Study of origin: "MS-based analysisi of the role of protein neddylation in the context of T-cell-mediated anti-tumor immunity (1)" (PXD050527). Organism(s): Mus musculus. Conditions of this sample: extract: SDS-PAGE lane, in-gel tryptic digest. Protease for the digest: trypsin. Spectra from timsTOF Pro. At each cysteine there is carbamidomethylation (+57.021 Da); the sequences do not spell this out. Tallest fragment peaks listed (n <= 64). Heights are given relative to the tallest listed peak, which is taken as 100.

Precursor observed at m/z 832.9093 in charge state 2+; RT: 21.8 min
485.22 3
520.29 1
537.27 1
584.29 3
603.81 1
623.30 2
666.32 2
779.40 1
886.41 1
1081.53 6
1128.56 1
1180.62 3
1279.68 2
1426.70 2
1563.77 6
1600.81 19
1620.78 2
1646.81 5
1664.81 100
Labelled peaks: 537.27 -> y4 | 666.32 -> y5 | 779.40 -> y6 | 1081.53 -> y9 | 1279.68 -> y11 | 1426.70 -> y12 | 1563.77 -> y13 | 485.22 -> b4 | 584.29 -> b5 | 886.41 -> b8 | 1128.56 -> b10 | 520.29 -> b5-CH4SO | 1664.81 -> precursor
Sequence: THM[+15.9949]VVSNTLEDFQK
ID confidence: near certain
Also possible: none in contention
Mass error: +9.9 ppm
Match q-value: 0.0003
Protein: Bifunctional glutamate/proline--tRNA ligase (Eprs1, Q8CGC7)
Protein's organism: Mus musculus
Residues whose order the peaks leave open: S6-T8, D11-K14